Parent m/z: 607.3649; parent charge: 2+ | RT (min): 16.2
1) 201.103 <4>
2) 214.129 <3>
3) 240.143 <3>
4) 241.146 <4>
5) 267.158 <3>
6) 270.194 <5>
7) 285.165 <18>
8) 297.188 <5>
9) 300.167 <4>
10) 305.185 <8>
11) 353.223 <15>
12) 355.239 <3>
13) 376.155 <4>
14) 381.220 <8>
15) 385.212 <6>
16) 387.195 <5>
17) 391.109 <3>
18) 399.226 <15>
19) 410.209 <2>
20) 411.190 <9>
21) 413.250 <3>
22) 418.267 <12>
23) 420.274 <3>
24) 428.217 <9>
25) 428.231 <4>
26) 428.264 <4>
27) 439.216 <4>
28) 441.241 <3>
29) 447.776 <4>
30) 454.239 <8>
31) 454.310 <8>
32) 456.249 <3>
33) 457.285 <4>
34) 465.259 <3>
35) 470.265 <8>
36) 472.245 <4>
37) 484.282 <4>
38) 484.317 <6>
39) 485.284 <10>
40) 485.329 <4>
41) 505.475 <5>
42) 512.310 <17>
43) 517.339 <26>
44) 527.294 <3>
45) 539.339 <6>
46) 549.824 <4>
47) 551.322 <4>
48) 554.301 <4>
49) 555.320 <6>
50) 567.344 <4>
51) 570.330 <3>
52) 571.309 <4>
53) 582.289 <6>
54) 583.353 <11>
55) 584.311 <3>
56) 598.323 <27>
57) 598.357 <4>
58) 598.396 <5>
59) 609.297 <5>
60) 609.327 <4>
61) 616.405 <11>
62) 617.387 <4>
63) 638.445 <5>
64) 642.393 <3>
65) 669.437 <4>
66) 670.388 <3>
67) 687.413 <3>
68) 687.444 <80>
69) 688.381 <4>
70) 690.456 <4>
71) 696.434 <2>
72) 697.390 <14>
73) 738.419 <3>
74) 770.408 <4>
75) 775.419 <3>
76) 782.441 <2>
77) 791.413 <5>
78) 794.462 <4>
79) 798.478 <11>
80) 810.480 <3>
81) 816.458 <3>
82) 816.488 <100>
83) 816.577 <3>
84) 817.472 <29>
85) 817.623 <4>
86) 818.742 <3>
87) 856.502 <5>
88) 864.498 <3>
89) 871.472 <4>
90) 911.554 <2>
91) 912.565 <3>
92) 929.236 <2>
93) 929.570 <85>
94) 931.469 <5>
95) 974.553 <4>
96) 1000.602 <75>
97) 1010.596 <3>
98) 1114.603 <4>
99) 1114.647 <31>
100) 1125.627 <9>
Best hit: VNALEAVVIASK
Estimated confidence: toss-up, 50%
Competing matches: VNALEAVVLASK, toss-up, 50%
The sequence fits with Ile and with Leu.
Interpreted peaks (best match):
305.185 y3
381.220 b4-NH3
385.212 int. ALEA
399.226 int. EAVV
418.267 y4
428.217 int. NALE
517.339 y5
570.330 a6
598.323 b6
598.357 precursor-H2O++
598.396 y6-H2O
616.405 y6
669.437 y7-H2O
687.444 y7
697.390 b7
798.478 y8-H2O
816.488 y8
911.554 y9-H2O
912.565 y9-H2O M+1
929.570 y9
1000.602 y10
1114.647 y11

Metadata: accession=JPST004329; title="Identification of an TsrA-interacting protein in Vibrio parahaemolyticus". Recorded for this sample: organism: Vibrio parahaemolyticus; strain: RIMD2210633. The proteins were cleaved with trypsin.